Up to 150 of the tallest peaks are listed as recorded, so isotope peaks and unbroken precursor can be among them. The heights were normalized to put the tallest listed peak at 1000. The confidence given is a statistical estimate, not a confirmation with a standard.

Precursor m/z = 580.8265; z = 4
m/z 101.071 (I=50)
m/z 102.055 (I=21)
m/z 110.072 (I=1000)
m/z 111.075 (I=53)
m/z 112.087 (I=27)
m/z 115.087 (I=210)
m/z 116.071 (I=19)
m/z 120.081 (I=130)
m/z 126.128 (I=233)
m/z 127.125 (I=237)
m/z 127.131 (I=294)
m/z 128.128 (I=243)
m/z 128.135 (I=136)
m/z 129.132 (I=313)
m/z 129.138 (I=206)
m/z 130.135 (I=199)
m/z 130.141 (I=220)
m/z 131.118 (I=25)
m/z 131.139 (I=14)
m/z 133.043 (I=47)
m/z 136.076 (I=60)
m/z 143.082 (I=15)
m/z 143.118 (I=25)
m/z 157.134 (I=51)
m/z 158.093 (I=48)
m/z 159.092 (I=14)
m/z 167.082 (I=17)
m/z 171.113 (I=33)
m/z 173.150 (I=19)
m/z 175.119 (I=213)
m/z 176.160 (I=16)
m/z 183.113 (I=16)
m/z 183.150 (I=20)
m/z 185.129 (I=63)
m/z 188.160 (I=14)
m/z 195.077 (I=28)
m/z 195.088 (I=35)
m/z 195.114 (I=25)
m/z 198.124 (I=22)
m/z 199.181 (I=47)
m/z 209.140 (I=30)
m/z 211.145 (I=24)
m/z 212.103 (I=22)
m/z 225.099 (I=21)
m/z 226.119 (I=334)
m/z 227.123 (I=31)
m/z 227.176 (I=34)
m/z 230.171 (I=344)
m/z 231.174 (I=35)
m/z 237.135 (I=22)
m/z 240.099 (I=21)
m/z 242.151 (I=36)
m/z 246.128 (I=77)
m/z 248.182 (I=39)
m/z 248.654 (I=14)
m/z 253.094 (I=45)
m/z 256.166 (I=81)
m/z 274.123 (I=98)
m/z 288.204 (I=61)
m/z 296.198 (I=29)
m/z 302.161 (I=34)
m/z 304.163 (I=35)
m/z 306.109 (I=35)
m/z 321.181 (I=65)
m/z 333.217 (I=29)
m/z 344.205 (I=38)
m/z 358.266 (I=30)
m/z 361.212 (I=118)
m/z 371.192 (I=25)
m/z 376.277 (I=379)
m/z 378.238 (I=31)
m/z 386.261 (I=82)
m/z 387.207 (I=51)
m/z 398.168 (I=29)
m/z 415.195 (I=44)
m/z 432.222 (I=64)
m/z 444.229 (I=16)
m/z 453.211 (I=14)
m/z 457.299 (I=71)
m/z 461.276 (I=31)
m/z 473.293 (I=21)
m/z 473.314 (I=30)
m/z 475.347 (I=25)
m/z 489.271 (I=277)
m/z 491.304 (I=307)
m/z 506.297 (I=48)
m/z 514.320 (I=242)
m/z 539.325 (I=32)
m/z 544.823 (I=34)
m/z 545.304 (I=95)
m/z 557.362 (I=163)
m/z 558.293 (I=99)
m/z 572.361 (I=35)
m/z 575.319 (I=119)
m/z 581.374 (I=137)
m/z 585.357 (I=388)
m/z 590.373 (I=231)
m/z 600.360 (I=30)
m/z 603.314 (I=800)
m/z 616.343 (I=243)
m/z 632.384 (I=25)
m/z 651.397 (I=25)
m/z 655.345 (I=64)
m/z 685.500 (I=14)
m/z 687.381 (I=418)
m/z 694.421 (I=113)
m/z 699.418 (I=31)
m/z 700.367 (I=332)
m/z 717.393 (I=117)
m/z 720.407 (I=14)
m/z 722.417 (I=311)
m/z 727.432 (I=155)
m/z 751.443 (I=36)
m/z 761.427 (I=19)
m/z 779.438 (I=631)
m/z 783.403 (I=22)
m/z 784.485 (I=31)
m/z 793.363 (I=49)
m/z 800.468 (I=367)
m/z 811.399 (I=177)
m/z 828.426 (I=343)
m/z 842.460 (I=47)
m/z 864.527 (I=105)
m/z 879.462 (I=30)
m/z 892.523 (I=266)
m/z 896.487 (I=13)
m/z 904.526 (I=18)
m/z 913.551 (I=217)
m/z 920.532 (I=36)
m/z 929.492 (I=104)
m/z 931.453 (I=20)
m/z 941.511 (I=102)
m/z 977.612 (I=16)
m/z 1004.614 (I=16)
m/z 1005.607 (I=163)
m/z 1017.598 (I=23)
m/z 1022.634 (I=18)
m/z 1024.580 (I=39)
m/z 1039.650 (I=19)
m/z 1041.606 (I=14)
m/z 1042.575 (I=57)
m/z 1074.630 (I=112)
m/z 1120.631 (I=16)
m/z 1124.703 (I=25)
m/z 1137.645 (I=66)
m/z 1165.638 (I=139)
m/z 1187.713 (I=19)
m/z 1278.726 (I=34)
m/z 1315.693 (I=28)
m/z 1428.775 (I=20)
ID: [+229.1629]-GVAGAHGLLC[+57.0215]LLSDHVDK[+229.1629] [99%]
Monoisotopic mass: 2319.2775 Da
Mass error: -0.3 ppm
Explained intensity: 51%
Protein: Glyoxylate reductase/hydroxypyruvate reductase (GRHPR, Q9UBQ7)
Organism: Homo sapiens
Measured neutral mass: 2319.277 Da
Ions assigned: 376.277 y1; 491.304 y2; 590.373 y3; 727.432 y4; 842.460 y5; 929.492 y6; 1042.575 y7; 1315.693 y9; 1428.775 y10; 386.261 b2; 457.299 b3; 514.320 b4; 585.357 b5; 722.417 b6; 779.438 b7; 892.523 b8; 1005.607 b9; 1165.638 b10; 1278.726 b11; 473.293 y2-H2O; 572.361 y3-H2O; 1137.645 y8-H2O; 761.427 b7-H2O; 358.266 a2; 557.362 a5; 694.421 a6; 751.443 a7; 864.527 a8; 977.612 a9; 387.207 internal-LLC[+57.0215]; 444.229 internal-GLLC[+57.0215]; 453.211 internal-LSDH; 110.072 imm(H); 133.043 imm(C(cam)); 230.171 intact tag; 126.128 tag reporter; 127.125 tag reporter; 127.131 tag reporter; 128.128 tag reporter; 128.135 tag reporter; 129.132 tag reporter; 129.138 tag reporter; 130.135 tag reporter; 130.141 tag reporter; 131.139 tag reporter; 111.075 imm(H) isotope; 231.174 intact tag isotope

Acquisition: Taxon: Homo sapiens. The peptides result from digestion with trypsin. MS instrument: Q Exactive HF-X. Fragment peaks have been charge-reduced to 1+ wherever their charge could be determined.